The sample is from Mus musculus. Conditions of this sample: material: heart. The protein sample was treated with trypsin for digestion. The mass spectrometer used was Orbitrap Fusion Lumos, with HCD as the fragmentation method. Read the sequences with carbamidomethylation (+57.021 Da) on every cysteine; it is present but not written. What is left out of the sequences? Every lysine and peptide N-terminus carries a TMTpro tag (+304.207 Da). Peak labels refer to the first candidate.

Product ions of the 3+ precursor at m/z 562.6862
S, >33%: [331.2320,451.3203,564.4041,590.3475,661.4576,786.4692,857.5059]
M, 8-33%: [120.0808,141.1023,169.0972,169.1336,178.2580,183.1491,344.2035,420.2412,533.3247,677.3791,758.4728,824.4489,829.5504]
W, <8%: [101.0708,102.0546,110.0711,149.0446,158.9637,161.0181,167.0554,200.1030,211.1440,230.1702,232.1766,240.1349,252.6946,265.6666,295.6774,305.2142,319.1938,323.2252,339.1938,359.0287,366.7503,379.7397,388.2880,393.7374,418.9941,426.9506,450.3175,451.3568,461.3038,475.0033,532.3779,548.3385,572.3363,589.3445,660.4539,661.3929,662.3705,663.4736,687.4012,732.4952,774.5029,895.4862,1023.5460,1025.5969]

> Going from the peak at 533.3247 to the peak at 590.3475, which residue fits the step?
Gap 57.0228: glycine (G), residue mass 57.0215.

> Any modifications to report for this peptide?
The answer is no.

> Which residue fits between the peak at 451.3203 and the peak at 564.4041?
Taking the difference yields 113.0838, in agreement with leucine or isoleucine (L/I), residue mass 113.0841.

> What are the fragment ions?
451.3203 y1; 564.4041 y2; 661.4576 y3; 331.2320 y3²⁺; 732.4952 y4; 366.7503 y4²⁺; 829.5504 y5; 420.2412 b1; 533.3247 b2; 590.3475 b3; 687.4012 b4; 786.4692 b5; 857.5059 b6; 1025.5969 b8; 572.3363 b3-H2O; 758.4728 a5; 141.1023 int. AP-CO; 169.0972 int. AP; 183.1491 int. PI-CO; 211.1440 int. PI; 240.1349 int. APA; 305.2142 intact tag

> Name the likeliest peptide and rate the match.
DLGPVAPAPIK 0.99